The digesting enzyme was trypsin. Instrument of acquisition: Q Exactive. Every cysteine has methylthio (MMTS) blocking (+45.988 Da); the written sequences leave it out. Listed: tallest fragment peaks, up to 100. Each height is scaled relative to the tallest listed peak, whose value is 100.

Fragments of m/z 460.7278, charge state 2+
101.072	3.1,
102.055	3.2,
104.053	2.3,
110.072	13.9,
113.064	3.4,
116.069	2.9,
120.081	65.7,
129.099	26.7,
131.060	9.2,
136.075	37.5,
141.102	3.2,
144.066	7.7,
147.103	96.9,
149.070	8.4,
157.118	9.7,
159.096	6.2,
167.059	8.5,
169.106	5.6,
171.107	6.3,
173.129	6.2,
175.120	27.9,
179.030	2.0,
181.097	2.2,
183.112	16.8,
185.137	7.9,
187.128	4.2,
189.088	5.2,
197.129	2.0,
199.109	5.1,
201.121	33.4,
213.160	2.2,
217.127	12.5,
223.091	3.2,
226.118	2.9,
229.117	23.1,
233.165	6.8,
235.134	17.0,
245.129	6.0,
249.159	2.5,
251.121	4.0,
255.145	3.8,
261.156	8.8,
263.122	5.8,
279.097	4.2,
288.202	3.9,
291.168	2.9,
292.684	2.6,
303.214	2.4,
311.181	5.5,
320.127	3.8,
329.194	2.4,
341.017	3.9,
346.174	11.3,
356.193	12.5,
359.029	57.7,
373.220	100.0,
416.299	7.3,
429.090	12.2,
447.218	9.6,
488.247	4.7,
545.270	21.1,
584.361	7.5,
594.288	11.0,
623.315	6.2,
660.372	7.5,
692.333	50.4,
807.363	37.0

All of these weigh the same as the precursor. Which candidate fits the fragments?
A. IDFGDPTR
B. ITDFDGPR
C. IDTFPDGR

Option A, IDFGDPTR.

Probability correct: 0.99
Fragment matches: 373.22: y3, 120.08: immonium F, 692.33: y6, 807.36: y7, 201.12: a2, 175.12: y1, 229.12: b2, 545.27: y5, 356.19: y3-NH3, 199.11: internal PT, 488.25: y4, 320.13: internal DFG, 181.10: internal PT-H2O